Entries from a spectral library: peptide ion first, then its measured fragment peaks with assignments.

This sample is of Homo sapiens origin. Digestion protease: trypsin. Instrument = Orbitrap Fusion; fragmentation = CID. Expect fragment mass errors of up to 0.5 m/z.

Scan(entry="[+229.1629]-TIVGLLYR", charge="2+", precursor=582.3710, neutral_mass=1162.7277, data=[(230.18, 19), (264.07, 6), (318.06, 7), (321.09, 7, "y2-NH3"), (331.22, 13, "b1"), (349.18, 5), (372.41, 14), (376.30, 11), (416.36, 6, "a2"), (463.18, 5), (469.02, 6), (473.33, 28), (474.41, 13), (521.13, 6), (530.06, 13), (531.43, 11), (534.40, 5), (543.36, 11, "b3"), (544.46, 11), (550.51, 7), (551.27, 6), (560.66, 16), (562.08, 7), (564.43, 100, "y4"), (565.65, 12), (568.49, 6), (572.22, 12), (573.67, 46, "precursor-H2O²⁺"), (575.16, 11), (576.32, 11), (577.28, 5), (600.48, 11, "b4"), (601.66, 6), (621.47, 5, "y5"), (629.46, 6), (636.91, 8), (646.12, 6), (676.66, 8), (684.06, 10), (685.99, 6), (687.38, 19), (688.17, 16), (690.17, 7), (691.45, 6), (702.47, 6, "y6-H2O"), (713.48, 17, "b5"), (720.37, 12, "y6"), (742.09, 19), (743.11, 7), (750.18, 6), (773.43, 11), (794.71, 7), (822.63, 5), (826.61, 15, "b6"), (827.65, 8, "b6+i"), (833.53, 10, "y7"), (834.70, 5, "y7+i"), (836.78, 7), (989.66, 9, "b7"), (1005.62, 18), (1006.64, 28), (1007.79, 27), (1008.70, 19), (1009.72, 16)])
Match probability: 0.99